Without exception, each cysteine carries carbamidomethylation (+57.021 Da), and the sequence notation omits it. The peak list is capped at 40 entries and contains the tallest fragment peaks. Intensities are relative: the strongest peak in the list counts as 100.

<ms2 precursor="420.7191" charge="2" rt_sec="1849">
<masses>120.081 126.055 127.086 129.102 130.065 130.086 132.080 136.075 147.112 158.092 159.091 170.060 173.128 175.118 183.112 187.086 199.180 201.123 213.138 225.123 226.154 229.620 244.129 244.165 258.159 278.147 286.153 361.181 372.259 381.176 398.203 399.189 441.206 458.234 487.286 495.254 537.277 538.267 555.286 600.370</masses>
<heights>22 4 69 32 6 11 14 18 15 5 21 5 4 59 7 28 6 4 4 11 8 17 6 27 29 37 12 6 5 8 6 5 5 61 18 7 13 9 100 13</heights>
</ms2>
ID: VWPPADR
Chance of being right: 0.95
Calculated mass: 839.4290 Da
Share of listed intensity explained: 51%
Cleavages seen: 4 of 6
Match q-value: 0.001
Source protein: Ubiquitin carboxyl-terminal hydrolase 19 (Usp19, Q3UJD6)
Species: Mus musculus
Observed mass: 839.424 Da
Annotation: y1 175.118; y3 361.181; y4 458.234; y4²⁺ 229.620; y5 555.286; y5²⁺ 278.147; b2 286.153; y1-NH3 158.092; y4-NH3 441.206; y5-H2O 537.277; a2 258.159; int(PPAD) 381.176; imm(W) 159.091

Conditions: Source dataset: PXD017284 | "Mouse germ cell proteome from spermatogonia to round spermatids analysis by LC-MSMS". The sample comes from Mus musculus. Conditions of this sample: material: male germ cells; fraction: fraction 2. Peptides were generated by digestion with trypsin. MS instrument: Q Exactive HF | fragmentation: HCD.